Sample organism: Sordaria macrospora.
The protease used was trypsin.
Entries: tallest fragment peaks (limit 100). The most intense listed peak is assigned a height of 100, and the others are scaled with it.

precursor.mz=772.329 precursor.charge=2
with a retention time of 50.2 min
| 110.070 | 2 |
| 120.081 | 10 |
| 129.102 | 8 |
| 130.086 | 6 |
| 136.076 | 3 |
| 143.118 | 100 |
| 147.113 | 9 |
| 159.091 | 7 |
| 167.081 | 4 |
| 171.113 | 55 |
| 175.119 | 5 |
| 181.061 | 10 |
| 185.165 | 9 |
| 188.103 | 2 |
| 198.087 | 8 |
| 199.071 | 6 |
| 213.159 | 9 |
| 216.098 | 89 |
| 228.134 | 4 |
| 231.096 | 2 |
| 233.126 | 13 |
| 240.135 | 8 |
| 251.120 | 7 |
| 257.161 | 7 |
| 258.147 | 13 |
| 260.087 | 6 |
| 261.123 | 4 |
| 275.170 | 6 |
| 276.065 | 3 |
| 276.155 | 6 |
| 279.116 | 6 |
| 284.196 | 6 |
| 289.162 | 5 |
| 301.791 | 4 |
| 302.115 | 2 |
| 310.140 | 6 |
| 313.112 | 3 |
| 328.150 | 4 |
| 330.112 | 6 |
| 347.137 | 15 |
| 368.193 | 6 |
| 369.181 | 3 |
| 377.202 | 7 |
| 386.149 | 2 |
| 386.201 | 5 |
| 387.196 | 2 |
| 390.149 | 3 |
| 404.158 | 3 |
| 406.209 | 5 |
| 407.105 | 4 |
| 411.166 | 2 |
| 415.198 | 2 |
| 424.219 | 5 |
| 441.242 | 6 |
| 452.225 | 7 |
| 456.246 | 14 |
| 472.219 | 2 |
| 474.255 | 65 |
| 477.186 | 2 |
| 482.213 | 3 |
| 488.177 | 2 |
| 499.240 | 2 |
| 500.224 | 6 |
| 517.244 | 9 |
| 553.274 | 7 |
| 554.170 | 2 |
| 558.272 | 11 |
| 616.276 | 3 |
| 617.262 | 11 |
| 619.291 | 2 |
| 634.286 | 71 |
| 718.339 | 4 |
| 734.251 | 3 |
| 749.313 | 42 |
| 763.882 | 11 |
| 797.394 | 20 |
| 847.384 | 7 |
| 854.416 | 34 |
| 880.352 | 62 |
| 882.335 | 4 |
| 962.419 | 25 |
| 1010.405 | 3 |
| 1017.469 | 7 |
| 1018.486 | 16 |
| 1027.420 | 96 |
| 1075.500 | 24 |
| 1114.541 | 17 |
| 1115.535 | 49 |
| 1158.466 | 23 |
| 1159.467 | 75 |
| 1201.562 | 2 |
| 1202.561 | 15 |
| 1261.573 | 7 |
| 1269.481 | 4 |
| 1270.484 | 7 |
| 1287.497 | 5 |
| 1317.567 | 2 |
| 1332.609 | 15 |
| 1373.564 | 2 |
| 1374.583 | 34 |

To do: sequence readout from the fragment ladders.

Precursor at m/z 772.329 and 2+, hence neutral mass 1542.643 Da.

y ions in order from the C-terminus, measured from water plus a proton (19.018):
y1 147.113: +128.095 = K
y2 276.155: +129.042 = E
y3 377.202: +101.047 = T
y4 474.255: +97.053 = P
y5 634.286: +160.031 = C(+57.02)
y6 749.313: +115.027 = D
y7 880.352: +131.039 = M
y8 1027.420: +147.068 = F
y9 1158.466: +131.046 = M
y11 1373.564: +215.098 = a mass that would fit N + T, or Q + S
Last y ion to MH+: 170.09 = a mass that would fit A + V, or G + L/I

b series, N-terminal residue first, counted from a proton (1.007):
b2 171.113: +170.106 = a mass that would fit A + V, or G + L/I
b3 258.147: +87.034 = S
b4 386.201: +128.054 = Q
b5 517.244: +131.043 = M

Reading, N- to C-terminus: [170.106]SQMFMDC[+57.0215]PTEK (unresolved stretches are given as masses).

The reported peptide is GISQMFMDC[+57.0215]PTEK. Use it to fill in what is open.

GI weighs 170.106, for the gap of 170.106.
Whole peptide: calculated 1542.652 Da, measured 1542.643.

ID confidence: strong
Fragment ions:
143.118 a2+
1027.420 y8+
216.098 internal-SQ
634.286 y5+
474.255 y4+
880.352 y7+
171.113 b2+
749.313 y6+
1158.466 y9+
347.137 internal-SQM
456.246 y4-H2O+
258.147 b3+
617.262 y5-NH3+
120.081 imm(F)
147.113 y1+
517.244 b5+
129.102 y1-H2O+
240.135 b3-H2O+
198.087 internal-SQ-H2O
251.120 internal-MF-CO
377.202 y3+
279.116 internal-MF
276.155 y2+
310.140 internal-PTE-H2O
368.193 b4-H2O+
130.086 y1-NH3+
386.201 b4+
328.150 internal-PTE
407.105 internal-MDC[+57.0215]
616.276 y5-H2O+
276.065 internal-DC[+57.0215]
188.103 internal-SQ-CO
554.170 internal-FMDC[+57.0215]
231.096 internal-TE
1373.564 y11+
488.177 internal-C[+57.0215]PTE